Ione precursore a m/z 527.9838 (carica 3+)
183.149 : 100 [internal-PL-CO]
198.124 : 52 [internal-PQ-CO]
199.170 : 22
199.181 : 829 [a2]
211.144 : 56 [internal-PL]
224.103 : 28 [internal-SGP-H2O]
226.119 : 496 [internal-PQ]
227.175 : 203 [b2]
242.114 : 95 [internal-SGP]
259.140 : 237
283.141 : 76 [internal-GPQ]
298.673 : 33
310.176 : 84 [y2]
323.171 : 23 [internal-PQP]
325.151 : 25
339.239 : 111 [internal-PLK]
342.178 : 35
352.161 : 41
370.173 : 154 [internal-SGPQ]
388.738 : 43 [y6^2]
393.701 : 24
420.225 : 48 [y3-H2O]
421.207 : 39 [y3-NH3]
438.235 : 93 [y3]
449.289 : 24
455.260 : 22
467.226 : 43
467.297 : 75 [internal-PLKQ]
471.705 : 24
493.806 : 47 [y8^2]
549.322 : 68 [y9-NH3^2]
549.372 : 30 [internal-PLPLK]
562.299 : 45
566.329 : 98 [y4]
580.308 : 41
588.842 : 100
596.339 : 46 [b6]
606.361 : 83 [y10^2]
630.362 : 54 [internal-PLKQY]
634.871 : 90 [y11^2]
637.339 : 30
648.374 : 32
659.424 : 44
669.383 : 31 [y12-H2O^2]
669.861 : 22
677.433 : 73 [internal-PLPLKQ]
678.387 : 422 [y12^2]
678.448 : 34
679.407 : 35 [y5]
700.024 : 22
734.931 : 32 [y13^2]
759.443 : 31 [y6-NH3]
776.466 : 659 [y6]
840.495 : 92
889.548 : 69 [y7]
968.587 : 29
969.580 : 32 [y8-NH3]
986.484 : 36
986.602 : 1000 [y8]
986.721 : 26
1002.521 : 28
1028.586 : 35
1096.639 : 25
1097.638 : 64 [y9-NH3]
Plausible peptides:
  IISGPQPLPLKQYK [0.99]
Modified residues: none
Precursor mass error: +0.4 ppm
Share of listed intensity explained: 83%
Bonds covered: 11 of 13
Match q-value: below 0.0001
Source protein: Cytochrome b6-f complex iron-sulfur subunit (petC, Q9F722)
Protein positions: 155-168
Taxon: Chlorobaculum tepidum
Neutral mass: 1580.930 Da

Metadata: Species of origin: Chlorobaculum tepidum TLS. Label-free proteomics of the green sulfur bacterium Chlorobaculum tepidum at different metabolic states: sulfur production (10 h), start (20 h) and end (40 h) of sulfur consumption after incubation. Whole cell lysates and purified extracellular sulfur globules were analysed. The sample: material: whole cell lysate; time: 40 hours post incubation. Digestion of the proteins employed trypsin. Fragment ions were generated by HCD.